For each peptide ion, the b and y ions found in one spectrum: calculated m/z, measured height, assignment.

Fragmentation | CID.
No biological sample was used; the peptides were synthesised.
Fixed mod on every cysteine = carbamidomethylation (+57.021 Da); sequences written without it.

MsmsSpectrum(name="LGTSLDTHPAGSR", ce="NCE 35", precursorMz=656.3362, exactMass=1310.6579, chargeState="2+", mz_values=[262.151, 272.160, 319.172, 359.193, 363.188, 390.210, 420.702, 472.277, 477.244, 487.262, 520.760, 525.764, 569.280, 571.283, 587.304, 599.794, 624.321, 688.351, 725.369, 825.410, 840.396, 922.463, 953.480, 993.500, 1040.512, 1050.521, 1137.553, 1141.560], intensity_values=[20, 20, 50, 20, 20, 40, 20, 20, 50, 1000, 190, 10, 80, 230, 110, 180, 350, 30, 520, 430, 490, 20, 120, 50, 60, 20, 20, 10], assignment=["y2", "b3", "y3", "b4", "y7++", "y4", "y8++", "b5", "y9++", "y5", "y10++", "b11++", "b12++", "y11++", "b6", "y12++", "y6", "b7", "y7", "b8", "y8", "b9", "y9", "b10", "y10", "b11", "b12", "y11"])

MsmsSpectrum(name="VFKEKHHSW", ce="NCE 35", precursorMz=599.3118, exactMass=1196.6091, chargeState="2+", mz_values=[205.097, 247.144, 292.129, 375.239, 429.188, 453.751, 476.243, 497.267, 504.282, 549.778, 566.247, 632.377, 694.342, 769.436, 823.385, 906.494, 951.480], intensity_values=[51, 77, 282, 103, 410, 231, 692, 1000, 410, 359, 539, 385, 256, 77, 359, 256, 256], assignment=["y1", "b2", "y2", "b3", "y3", "b7++", "y7++", "b8++", "b4", "y8++", "y4", "b5", "y5", "b6", "y6", "b7", "y7"])

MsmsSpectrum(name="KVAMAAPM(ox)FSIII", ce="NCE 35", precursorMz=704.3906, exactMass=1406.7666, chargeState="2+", mz_values=[245.186, 299.208, 430.248, 445.302, 501.285, 525.759, 572.323, 582.301, 592.370, 638.843, 669.375, 816.411, 836.459, 907.496, 963.479, 978.533, 1050.511, 1109.573, 1163.595, 1180.610, 1276.679], intensity_values=[130, 20, 70, 10, 270, 30, 580, 430, 120, 1000, 10, 20, 350, 120, 50, 40, 60, 30, 460, 10, 20], assignment=["y2", "b3", "b4", "y4", "b5", "b10++", "b6", "b11++", "y5", "b12++", "b7", "b8", "y7", "y8", "b9", "y9", "b10", "y10", "b11", "y11", "b12"])

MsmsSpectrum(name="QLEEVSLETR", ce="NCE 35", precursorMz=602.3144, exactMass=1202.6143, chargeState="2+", mz_values=[175.119, 242.150, 276.167, 352.701, 371.193, 405.209, 417.222, 481.743, 500.235, 518.293, 538.285, 605.325, 686.336, 704.394, 799.420, 833.436, 928.462, 962.479, 1075.563], intensity_values=[40, 180, 850, 60, 130, 800, 10, 150, 120, 560, 40, 50, 60, 1000, 30, 490, 70, 630, 20], assignment=["y1", "b2", "y2", "y6++", "b3", "y3", "y7++", "y8++", "b4", "y4", "y9++", "y5", "b6", "y6", "b7", "y7", "b8", "y8", "y9"])

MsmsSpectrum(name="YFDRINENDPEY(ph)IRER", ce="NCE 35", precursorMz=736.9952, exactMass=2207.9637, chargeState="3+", mz_values=[287.177, 304.162, 408.692, 460.263, 469.722, 473.213, 521.740, 573.347, 579.253, 582.267, 584.257, 636.274, 695.351, 697.305, 700.796, 757.817, 809.394, 814.359, 816.376, 875.361, 892.410, 938.437, 945.419, 949.923, 953.412, 1017.933, 1042.472, 1052.480, 1167.506], intensity_values=[20, 10, 50, 20, 20, 20, 1000, 30, 20, 10, 30, 40, 30, 40, 40, 20, 30, 10, 70, 10, 10, 40, 40, 10, 10, 40, 40, 30, 440], assignment=["y4++", "y2", "y5++", "y3", "b7++", "y6++", "y7++", "y4", "y8++", "b4", "b9++", "y9++", "b5", "b11++", "y10++", "y11++", "b6", "y12++", "y5", "b13++", "y13++", "b7", "y6", "y14++", "b14++", "b15++", "y7", "b8", "b9"])

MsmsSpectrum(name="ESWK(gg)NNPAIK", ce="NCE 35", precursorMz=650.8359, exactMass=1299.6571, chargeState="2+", mz_values=[260.197, 331.234, 380.175, 403.161, 428.287, 449.759, 485.723, 542.330, 542.799, 577.783, 586.315, 656.373, 759.342, 873.385, 898.510, 1041.475, 1084.590, 1154.559, 1171.622], intensity_values=[140, 60, 40, 10, 690, 210, 40, 1000, 320, 40, 270, 390, 30, 110, 220, 50, 30, 290, 10], assignment=["y2", "y3", "b5++", "b3", "y4", "y7++", "b7++", "y5", "y8++", "b9++", "y9++", "y6", "b5", "b6", "y7", "b8", "y8", "b9", "y9"])

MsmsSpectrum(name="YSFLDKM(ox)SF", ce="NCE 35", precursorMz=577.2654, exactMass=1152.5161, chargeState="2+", mz_values=[166.086, 251.103, 253.118, 398.171, 400.154, 451.210, 452.218, 494.726, 511.255, 528.249, 626.282, 643.276, 754.377, 756.360, 901.412, 903.428, 988.444, 990.460], intensity_values=[79, 342, 237, 237, 79, 53, 342, 526, 237, 263, 211, 1000, 105, 684, 342, 895, 368, 184], assignment=["y1", "b2", "y2", "b3", "y3", "b7++", "y7++", "b8++", "b4", "y4", "b5", "y5", "b6", "y6", "b7", "y7", "b8", "y8"])